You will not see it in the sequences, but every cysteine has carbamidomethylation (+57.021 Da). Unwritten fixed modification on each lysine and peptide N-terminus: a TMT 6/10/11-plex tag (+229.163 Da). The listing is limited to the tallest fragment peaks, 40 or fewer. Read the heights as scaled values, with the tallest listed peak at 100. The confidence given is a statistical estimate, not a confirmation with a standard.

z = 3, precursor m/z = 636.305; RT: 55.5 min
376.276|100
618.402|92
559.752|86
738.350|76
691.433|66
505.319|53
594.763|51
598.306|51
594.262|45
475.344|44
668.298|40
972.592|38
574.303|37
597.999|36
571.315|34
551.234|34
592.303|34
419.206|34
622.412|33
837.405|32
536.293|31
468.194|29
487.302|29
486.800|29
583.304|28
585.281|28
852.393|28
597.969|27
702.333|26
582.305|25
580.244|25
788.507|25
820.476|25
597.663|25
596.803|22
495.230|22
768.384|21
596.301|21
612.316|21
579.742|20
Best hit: TEYDNHES[Phospho]FVK
Probability correct: 0.99
Other candidates: n/a
Chemical formula: C76[13C]8H126N17[15N]2O29P; Share of listed intensity explained: 44%; Bond coverage: 7 of 10; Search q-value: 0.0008; Protein: Uncharacterized protein (PF3D7_1402800, Q8IM62); Taxon: Plasmodium falciparum; Precursor neutral mass: 1905.893 Da; Residues the ladder does not order: T1-D4
Explained peaks:
y1: 376.276
y2: 475.344
b6++: 495.230
y7-H3PO4++: 536.293
b7-NH3++: 551.234
b7++: 559.752
y7++: 585.281
b8-H3PO4++: 594.262
b8-H3PO4++ isotope: 594.763
y3: 622.412
y4-H3PO4: 691.433
b4: 738.350
y5-H3PO4: 820.476
b5: 852.393

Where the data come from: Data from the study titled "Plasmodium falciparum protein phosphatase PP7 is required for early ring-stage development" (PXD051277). Sample source (organism): Plasmodium falciparum 3D7. Sample details: strain: 3D7 DiCre PP7-HA:loxP; material: schizonts (saponin-lysed parasite pellet); medium: RPMI 1640 with Albumax II in human erythrocytes; extract: SMOAC phosphopeptide enrichment, basic reversed-phase fractionation; tmt channels: vehicle (DMSO) vs rapamycin-induced PP7 disruption, 5 each; fraction: fraction 4. enzyme=trypsin. Precursors were fragmented using CID; instrument: Orbitrap Eclipse.